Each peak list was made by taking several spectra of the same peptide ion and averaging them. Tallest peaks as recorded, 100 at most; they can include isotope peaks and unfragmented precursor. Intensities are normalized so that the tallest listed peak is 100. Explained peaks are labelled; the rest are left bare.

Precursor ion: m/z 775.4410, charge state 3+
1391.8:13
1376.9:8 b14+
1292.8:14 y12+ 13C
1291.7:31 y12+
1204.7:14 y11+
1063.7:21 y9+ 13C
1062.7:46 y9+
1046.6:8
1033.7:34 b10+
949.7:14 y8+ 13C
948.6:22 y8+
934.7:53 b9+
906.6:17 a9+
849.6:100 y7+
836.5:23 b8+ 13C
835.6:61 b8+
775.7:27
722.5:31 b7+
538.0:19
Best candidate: RVGPTPNLVVSAANVLEVYAVR - fairly confident, 90%
Modifications: none; Elemental formula: C104H174N30O30; Theoretical neutral mass: 2323.3012 Da; Matched intensity: 88%

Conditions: The sample was sourced from Zea mays. Fragmentation = HCD. Fragment masses are of low resolution, good to about 0.5 m/z.